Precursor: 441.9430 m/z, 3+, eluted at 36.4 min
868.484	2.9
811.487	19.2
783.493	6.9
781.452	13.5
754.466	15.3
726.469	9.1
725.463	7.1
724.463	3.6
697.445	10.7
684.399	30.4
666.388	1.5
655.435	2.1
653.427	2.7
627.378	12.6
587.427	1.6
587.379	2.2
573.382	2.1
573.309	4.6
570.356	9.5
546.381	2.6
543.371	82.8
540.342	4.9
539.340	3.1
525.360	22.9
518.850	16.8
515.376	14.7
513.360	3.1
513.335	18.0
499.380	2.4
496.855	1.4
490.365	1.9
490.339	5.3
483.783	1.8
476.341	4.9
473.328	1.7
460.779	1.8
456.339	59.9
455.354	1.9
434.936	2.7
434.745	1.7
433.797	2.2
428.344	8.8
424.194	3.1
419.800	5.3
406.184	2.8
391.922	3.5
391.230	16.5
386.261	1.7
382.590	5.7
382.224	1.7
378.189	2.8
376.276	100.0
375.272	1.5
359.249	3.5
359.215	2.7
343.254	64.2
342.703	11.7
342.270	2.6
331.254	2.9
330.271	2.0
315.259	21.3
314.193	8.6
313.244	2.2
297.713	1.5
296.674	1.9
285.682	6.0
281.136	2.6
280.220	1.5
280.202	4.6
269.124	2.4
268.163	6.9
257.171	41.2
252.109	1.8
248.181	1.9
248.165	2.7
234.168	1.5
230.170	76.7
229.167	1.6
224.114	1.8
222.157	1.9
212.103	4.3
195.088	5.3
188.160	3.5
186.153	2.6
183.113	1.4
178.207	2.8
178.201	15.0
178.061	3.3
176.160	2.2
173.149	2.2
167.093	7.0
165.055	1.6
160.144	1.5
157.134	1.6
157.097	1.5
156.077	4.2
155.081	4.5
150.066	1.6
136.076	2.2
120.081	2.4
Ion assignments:
m/z 376.28: y1 +K[TMT6plex]
m/z 513.34: y2 +H
m/z 257.17: y2(2+)
m/z 570.36: y3 +G
m/z 285.68: y3(2+)
m/z 627.38: y4 +G
m/z 314.19: y4(2+)
m/z 684.40: y5 +G
m/z 342.70: y5(2+)
m/z 781.45: y6 +P
m/z 391.23: y6(2+)
m/z 868.48: y7 +S
m/z 434.75: y7(2+)
m/z 343.25: b1 +[TMT6plex]-L
m/z 456.34: b2 +L
m/z 543.37: b3 +S
m/z 697.45: b5 +PG
m/z 754.47: b6 +G
m/z 811.49: b7 +G
m/z 359.25: y1-17
m/z 525.36: b3-18
m/z 315.26: a1
m/z 428.34: a2
m/z 515.38: a3
m/z 726.47: a6
m/z 783.49: a7
m/z 155.08: int PG
m/z 167.09: int GH-28
m/z 195.09: int GH
m/z 212.10: int PGG
m/z 252.11: int GGH
m/z 269.12: int PGGG
m/z 406.18: int PGGGH
m/z 230.17: whole tag
Shortlist:
* [TMT6plex]-LLSPGGGHK[TMT6plex] (confidence 99%)
Modifications: a TMT 6/10/11-plex tag on the N-terminus and a TMT 6/10/11-plex tag on K9
Precursor error: -0.3 ppm
Cleavages seen: 8 of 8
Taxon: Mus musculus
Order not fixed by the main ion series: none

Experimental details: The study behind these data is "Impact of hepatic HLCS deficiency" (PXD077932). The sample was sourced from Mus musculus. Sample details: run type: fraction series; material: liver; genotype: Hlcs floxed; time: 24 h fasted; tmt mix: eGFP-injected control and iCre-injected Hlcs liver knockout; fraction: 12. Protease used: trypsin. MS instrument: Orbitrap Fusion Lumos | fragmentation: HCD.